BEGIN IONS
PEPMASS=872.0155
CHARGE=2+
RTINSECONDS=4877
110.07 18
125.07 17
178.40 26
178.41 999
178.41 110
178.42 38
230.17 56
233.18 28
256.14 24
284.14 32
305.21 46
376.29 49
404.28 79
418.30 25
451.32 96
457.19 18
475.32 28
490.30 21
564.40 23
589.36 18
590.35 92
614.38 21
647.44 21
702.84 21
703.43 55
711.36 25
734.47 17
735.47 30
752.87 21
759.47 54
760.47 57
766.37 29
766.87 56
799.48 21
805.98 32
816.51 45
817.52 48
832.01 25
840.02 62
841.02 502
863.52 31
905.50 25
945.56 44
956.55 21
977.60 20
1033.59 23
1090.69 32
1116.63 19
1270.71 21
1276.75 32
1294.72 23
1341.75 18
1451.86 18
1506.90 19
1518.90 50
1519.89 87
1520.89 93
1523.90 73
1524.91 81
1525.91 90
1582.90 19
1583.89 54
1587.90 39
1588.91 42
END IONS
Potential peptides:
* (+304.21)-VADLIESM(+15.99)LK(+304.21) 90%
Modified residues: a TMTpro tag on the N-terminus, oxidation on M8 and a TMTpro tag on K10
Source protein: L-lactate dehydrogenase B chain (LDHB, P07195)
Organism: Homo sapiens
Neutral mass: 1742.016 Da
Termini: one end was not made by the enzyme
Residues the ladder does not order: S7-M8
Labelled peaks:
451.32 y1
590.35 b3
404.28 b1
840.02 parent-CH4SO++
703.43 b4
376.29 a1
305.21 intact tag
816.51 b5
945.56 b6
863.52 y5-CH4SO
475.32 b2
564.40 y2
647.44 y3-CH4SO
734.47 y4-CH4SO

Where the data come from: The analysed material came from Homo sapiens. Conditions of this sample: strain: HCT116; material: cell lysate; extract: soluble fraction after 48-58 °C heat gradient; multiplexed treatments: water control, O-acetyl-ADP-ribose, ADP-ribose, nicotinamide, NAD, AMP (1 mM each). Proteins were cut into peptides with trypsin. Recorded with HCD fragmentation (instrument: Orbitrap Fusion Lumos).